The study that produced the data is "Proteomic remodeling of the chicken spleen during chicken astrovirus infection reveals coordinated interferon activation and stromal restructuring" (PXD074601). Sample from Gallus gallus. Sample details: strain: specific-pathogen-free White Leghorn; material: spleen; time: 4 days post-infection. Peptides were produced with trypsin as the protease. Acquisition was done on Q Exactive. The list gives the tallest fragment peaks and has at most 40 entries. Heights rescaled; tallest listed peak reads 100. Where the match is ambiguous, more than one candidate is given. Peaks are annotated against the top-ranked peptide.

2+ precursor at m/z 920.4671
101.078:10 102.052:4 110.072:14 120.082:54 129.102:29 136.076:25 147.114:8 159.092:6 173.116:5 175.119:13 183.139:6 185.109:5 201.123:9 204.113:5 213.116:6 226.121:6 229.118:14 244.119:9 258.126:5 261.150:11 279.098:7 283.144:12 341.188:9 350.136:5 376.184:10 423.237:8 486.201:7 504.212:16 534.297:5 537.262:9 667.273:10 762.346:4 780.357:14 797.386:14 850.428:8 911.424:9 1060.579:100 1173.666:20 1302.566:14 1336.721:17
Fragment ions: {"y1": 175.119, "y3": 423.237, "y8": 850.428, "y10": 1060.579, "y11": 1173.666, "y12": 1336.721, "b4": 504.212, "b5": 667.273, "b6": 780.357, "b4-H2O": 486.201, "b6-H2O": 762.346, "imm F": 120.082, "imm Y": 136.076}
Sequences that fit:
- MDKEYLPIAGLADFTR (very likely, 90%)
Molecular formula: C83H130N20O25S; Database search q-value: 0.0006; Protein: Aspartate aminotransferase, mitochondrial (GOT2, P00508); Residues: 85-100